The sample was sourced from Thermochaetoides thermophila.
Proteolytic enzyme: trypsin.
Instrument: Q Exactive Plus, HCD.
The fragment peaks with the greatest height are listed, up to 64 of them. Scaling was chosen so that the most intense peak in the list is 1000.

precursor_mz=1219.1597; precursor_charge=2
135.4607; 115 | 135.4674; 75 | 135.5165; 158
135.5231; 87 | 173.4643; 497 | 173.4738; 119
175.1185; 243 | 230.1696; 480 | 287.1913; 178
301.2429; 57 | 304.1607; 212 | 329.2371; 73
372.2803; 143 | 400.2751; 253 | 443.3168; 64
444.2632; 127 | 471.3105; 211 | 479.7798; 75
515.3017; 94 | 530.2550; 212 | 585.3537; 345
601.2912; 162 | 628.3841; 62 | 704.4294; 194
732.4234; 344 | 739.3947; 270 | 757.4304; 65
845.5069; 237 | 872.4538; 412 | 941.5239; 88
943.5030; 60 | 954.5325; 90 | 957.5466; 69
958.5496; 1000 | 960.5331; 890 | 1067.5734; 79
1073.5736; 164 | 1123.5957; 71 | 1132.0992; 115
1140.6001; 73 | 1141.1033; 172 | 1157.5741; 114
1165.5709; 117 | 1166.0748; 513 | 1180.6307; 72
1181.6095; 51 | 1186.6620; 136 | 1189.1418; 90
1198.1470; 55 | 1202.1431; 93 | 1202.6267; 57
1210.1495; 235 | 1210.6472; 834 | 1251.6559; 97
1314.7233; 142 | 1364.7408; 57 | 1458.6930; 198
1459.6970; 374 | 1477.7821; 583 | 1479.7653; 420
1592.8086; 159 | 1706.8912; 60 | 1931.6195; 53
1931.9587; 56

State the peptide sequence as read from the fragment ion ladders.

Precursor neutral mass is 2436.305 Da (m/z 1219.1597, charge state 2+).

y ladder from the C-terminus, baseline water + proton = 19.018:
y1 175.1185: +156.1007 = R
y2 304.1607: +129.0422 = E
y4 530.2550: +226.0943 = a gap that could be E + P
y5 601.2912: +71.0362 = A
y6 958.5496: +357.2584 = K(+229.16)
y7 1073.5736: +115.0240 = D
y8 1186.6620: +113.0884 = L/I
y? 1314.7233: +128.0613 = a gap that could be Q, or A + G
y? 1477.7821: +163.0588 = Y
y? 1592.8086: +115.0265 = D
Step from the last y ion to MH+: 844.50 = a gap that this step does not resolve

b ladder from the N-terminus, baseline proton = 1.007:
b1 287.1913: +286.1840 = G with the terminal +229.16
b2 400.2751: +113.0838 = L/I
b3 471.3105: +71.0354 = A
b4 585.3537: +114.0432 = N
b5 732.4234: +147.0697 = F
b6 845.5069: +113.0835 = L/I
b7 960.5331: +115.0262 = D
b8 1123.5957: +163.0626 = Y
b? 1251.6559: +128.0602 = a gap that could be Q, or A + G
b? 1364.7408: +113.0849 = L/I
b? 1479.7653: +115.0245 = D

That gives (tmt)-GLANFLDY[128.0602]LDK(tmt)A[226.0943]ER; these steps do not settle the rest. Each L may be isoleucine.

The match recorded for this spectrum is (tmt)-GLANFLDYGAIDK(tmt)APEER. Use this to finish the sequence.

- GA: calculated 128.059, observed 128.0602
- PE: calculated 226.095, observed 226.0943
The peptide's calculated mass is 2436.305 Da.

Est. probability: 0.99
Peak annotations:
175.1185,y1+
304.1607,y2+
530.2550,y4+
601.2912,y5+
958.5496,y6+
1073.5736,y7+
1186.6620,y8+
1314.7233,y10+
1477.7821,y11+
739.3947,y11++
1592.8086,y12+
287.1913,b1+
400.2751,b2+
471.3105,b3+
585.3537,b4+
732.4234,b5+
845.5069,b6+
960.5331,b7+
1123.5957,b8+
1251.6559,b10+
1364.7408,b11+
1479.7653,b12+
954.5325,b14++
1067.5734,b16++
1132.0992,b17++
941.5239,y6-NH3+
943.5030,b7-NH3+
372.2803,a2+
443.3168,a3+
704.4294,a5+
1210.1495,p-H2O++
1210.6472,p-NH3++
230.1696,intact tag